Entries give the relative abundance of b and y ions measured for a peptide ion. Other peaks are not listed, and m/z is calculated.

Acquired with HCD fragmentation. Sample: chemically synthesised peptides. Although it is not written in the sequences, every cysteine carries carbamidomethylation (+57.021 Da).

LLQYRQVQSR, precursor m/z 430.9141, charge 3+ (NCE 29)
175.1190|3 "y1"
227.1754|4 "b2"
262.1510|2 "y2"
387.2225|2 "y6²⁺"
390.2096|4 "y3"
468.7541|19 "y7²⁺"
489.2780|2 "y4"
532.7834|100 "y8²⁺"
589.3254|57 "y9²⁺"
617.3365|3 "y5"

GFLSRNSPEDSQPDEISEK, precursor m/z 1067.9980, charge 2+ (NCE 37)
147.1128|34 "y1"
205.0972|9 "b2"
276.1554|12 "y2"
318.1812|4 "b3"
363.1874|74 "y3"
476.2715|22 "y4"
552.2595|3 "b10²⁺"
561.3143|15 "b5"
595.7755|4 "b11²⁺"
605.3141|15 "y5"
675.3573|12 "b6"
720.3410|4 "y6"
762.3893|28 "b7"
817.3938|32 "y7"
988.4847|25 "b9"
1032.4844|6 "y9"
1103.5116|100 "b10"
1190.5437|22 "b11"
1276.5540|2 "y11"
1318.6022|51 "b12"
1373.6067|2 "y12"
1530.6819|36 "b14"
1659.7245|14 "b15"
1772.8086|3 "b16"

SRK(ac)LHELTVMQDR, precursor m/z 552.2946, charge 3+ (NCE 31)
175.1190|18 "y1"
290.1459|1 "y2"
332.6981|55 "b5²⁺"
397.2194|100 "b6²⁺"
414.2459|2 "b3"
418.2045|9 "y3"
453.7614|41 "b7²⁺"
504.2853|21 "b8²⁺"
527.3300|14 "b4"
549.2449|33 "y4"
553.8195|5 "b9²⁺"
564.7770|6 "y9²⁺"
619.3397|2 "b10²⁺"
648.3134|35 "y5"
664.3889|20 "b5"
683.3690|2 "b11²⁺"
706.3718|3 "y11²⁺"
740.8824|3 "b12²⁺"
749.3610|60 "y6"
793.4315|9 "b6"
862.4451|41 "y7"
991.4877|21 "y8"

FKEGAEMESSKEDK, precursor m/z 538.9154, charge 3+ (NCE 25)
262.1397|16 "y2"
276.1707|21 "b2"
347.1743|5 "y6²⁺"
405.2133|5 "b3"
477.2159|5 "y8²⁺"
605.7664|26 "y11²⁺"
662.3144|5 "b6"
670.2877|100 "y12²⁺"
677.3032|16 "b12²⁺"
693.3414|16 "y6"
734.3352|16 "y13²⁺"
734.8167|16 "b13²⁺"
822.3840|11 "y7"

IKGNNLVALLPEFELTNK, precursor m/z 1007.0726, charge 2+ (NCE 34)
147.1128|9 "y1"
242.1863|10 "b2"
261.1557|27 "y2"
299.2078|3 "b3"
362.2034|34 "y3"
413.2507|7 "b4"
462.2873|2 "b9²⁺"
475.2875|30 "y4"
527.2936|17 "b5"
604.3301|15 "y5"
640.3777|17 "b6"
739.4461|19 "b7"
751.3985|20 "y6"
810.4832|17 "b8"
880.4411|4 "y7"
923.5673|26 "b9"
950.5306|4 "y17²⁺"
977.4938|100 "y8"
1036.6514|26 "b10"
1090.5779|29 "y9"
1203.6620|16 "y10"
1262.7467|4 "b12"
1274.6991|33 "y11"
1373.7675|20 "y12"
1486.8516|3 "y13"
1538.8577|2 "b14"
1600.8945|2 "y14"
1651.9418|1 "b15"
1771.9589|3 "y16"

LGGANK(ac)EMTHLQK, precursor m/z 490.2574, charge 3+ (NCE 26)
147.1128|3 "y1"
171.1128|8 "b2"
228.1343|2 "b3"
275.1714|3 "y2"
388.2554|2 "y3"
413.2143|1 "b5"
443.7262|1 "y7²⁺"
525.3143|3 "y4"
528.7789|3 "y8²⁺"
585.8004|11 "y9²⁺"
621.3190|4 "y10²⁺"
626.3621|4 "y5"
649.8297|32 "y11²⁺"
678.3405|100 "y12²⁺"
757.4025|5 "y6"
886.4451|5 "y7"
1056.5507|2 "y8"
1081.5095|1 "b10"

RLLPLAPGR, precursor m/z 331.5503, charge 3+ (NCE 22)
165.1002|31 "y3²⁺"
175.1190|8 "y1"
200.6188|4 "y4²⁺"
232.1404|6 "y2"
240.6683|17 "b4²⁺"
270.1924|4 "b2"
297.2103|1 "b5²⁺"
305.6872|5 "y6²⁺"
329.1932|100 "y3"
383.2765|82 "b3"
400.2303|41 "y4"
480.3293|2 "b4"
513.3143|9 "y5"
593.4133|71 "b5"
610.3671|2 "y6"
664.4504|15 "b6"

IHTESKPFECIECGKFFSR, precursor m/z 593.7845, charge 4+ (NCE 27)
175.1190|2 "y1"
251.1503|45 "b2"
352.1979|5 "b3"
409.2194|5 "y3"
451.2211|9 "y7²⁺"
556.2878|16 "y4"
559.5901|20 "y13³⁺"
568.2725|2 "b5"
572.2844|5 "y9²⁺"
602.2885|2 "y14³⁺"
631.2992|9 "y15³⁺"
652.2997|7 "y10²⁺"
674.3134|5 "y16³⁺"
696.3675|5 "b6"
707.9959|100 "y17³⁺"
716.8210|9 "y11²⁺"
741.4042|5 "y6"
753.6823|5 "y18³⁺"
790.3552|5 "y12²⁺"
838.8816|30 "y13²⁺"
901.4349|2 "y7"
946.4451|5 "y15²⁺"
1030.4774|2 "y8"

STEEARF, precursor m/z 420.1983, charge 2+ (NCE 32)
166.0863|4 "y1"
189.0870|22 "b2"
322.1874|8 "y2"
393.2245|47 "y3"
522.2671|57 "y4"
651.3097|100 "y5"
752.3574|11 "y6"

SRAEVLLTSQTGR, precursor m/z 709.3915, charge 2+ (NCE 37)
175.1190|60 "y1"
232.1404|10 "y2"
244.1404|40 "b2"
315.1775|10 "b3"
333.1881|10 "y3"
444.2201|50 "b4"
543.2885|30 "b5"
548.2787|30 "y5"
649.3264|60 "y6"
656.3726|50 "b6"
762.4105|80 "y7"
769.4567|50 "b7"
870.5043|30 "b8"
875.4945|100 "y8"
957.5364|20 "b9"
974.5629|60 "y9"
1085.5950|20 "b10"
1103.6055|30 "y10"
1174.6426|80 "y11"
1243.6641|10 "b12"

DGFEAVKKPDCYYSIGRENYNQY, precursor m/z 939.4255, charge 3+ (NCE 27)
173.0557|7 "b2"
182.0812|35 "y1"
310.1397|45 "y2"
320.1241|69 "b3"
424.1827|23 "y3"
449.1667|53 "b4"
520.2038|70 "b5"
544.2745|26 "b10²⁺"
587.2460|4 "y4"
619.2722|39 "b6"
705.8215|12 "b12²⁺"
747.3672|4 "b7"
787.3532|14 "b13²⁺"
830.8692|14 "b14²⁺"
875.4622|45 "b8"
887.4113|11 "b15²⁺"
971.4072|15 "y15²⁺"
986.4326|7 "y7"
993.9725|19 "b17²⁺"
1035.4547|16 "y16²⁺"
1043.4541|65 "y8"
1058.4939|24 "b18²⁺"
1087.5419|11 "b10"
1099.5022|31 "y17²⁺"
1115.5153|34 "b19²⁺"
1149.0364|11 "y18²⁺"
1156.5382|24 "y9"
1184.5549|23 "y19²⁺"
1197.0470|54 "b20²⁺"
1243.5702|43 "y10"
1249.0763|19 "y20²⁺"
1254.0685|100 "b21²⁺"
1318.0978|22 "b22²⁺"
1406.6335|8 "y11"

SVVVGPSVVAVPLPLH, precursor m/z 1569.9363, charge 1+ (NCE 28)
156.0768|6 "y1"
366.2136|42 "y3"
539.3188|7 "b6"
576.3504|100 "y5"
675.4188|14 "y6"
725.4192|10 "b8"
746.4559|10 "y7"
824.4876|6 "b9"
895.5247|15 "b10"
994.5931|26 "b11"
1185.6990|11 "y12"

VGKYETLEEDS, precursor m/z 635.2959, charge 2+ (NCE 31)
106.0499|52 "y1"
157.0972|9 "b2"
221.0768|100 "y2"
285.1921|17 "b3"
350.1194|20 "y3"
396.2185|10 "b7²⁺"
448.2554|22 "b4"
460.7398|20 "b8²⁺"
479.1620|11 "y4"
525.2611|12 "b9²⁺"
577.2980|41 "b5"
582.7746|19 "b10²⁺"
592.2460|4 "y5"
678.3457|34 "b6"
693.2938|4 "y6"
791.4298|60 "b7"
920.4724|53 "b8"
1049.5150|23 "b9"
1113.4946|5 "y9"
1164.5419|11 "b10"
1170.5161|17 "y10"

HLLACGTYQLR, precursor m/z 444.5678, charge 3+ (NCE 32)
175.1190|66 "y1"
251.1503|73 "b2"
288.2030|33 "y2"
290.1661|5 "y4²⁺"
364.2343|49 "b3"
377.1892|5 "b7²⁺"
416.2616|81 "y3"
435.2714|61 "b4"
579.3250|100 "y4"
595.3021|13 "b5"
652.3235|16 "b6"
680.3726|22 "y5"
737.3940|37 "y6"
753.3712|5 "b7"